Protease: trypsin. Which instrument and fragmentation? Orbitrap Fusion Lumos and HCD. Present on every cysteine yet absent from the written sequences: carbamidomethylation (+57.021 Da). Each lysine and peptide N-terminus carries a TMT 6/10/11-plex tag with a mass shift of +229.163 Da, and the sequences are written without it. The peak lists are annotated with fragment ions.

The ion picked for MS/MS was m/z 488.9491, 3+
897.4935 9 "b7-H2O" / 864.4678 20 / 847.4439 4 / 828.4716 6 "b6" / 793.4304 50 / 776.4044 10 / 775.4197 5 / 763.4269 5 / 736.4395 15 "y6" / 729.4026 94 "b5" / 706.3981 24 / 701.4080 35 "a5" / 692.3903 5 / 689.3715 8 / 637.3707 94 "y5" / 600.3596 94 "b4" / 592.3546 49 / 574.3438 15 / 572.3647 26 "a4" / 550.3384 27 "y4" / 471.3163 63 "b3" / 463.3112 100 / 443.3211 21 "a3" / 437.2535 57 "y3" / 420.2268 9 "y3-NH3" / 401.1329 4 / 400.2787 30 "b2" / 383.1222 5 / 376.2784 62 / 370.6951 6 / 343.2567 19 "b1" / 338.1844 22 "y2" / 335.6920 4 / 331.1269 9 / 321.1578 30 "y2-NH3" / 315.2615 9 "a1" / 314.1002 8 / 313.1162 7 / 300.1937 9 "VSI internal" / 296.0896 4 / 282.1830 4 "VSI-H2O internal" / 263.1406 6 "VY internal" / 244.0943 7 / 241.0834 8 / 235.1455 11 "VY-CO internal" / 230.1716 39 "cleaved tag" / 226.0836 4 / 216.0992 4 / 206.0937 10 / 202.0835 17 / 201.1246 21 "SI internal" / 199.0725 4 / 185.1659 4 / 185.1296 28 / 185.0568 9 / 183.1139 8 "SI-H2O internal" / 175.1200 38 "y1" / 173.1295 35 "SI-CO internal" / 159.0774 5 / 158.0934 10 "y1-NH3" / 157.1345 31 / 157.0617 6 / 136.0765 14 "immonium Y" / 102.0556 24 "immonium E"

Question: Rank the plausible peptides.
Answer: LGAEEVSIVYR, 99%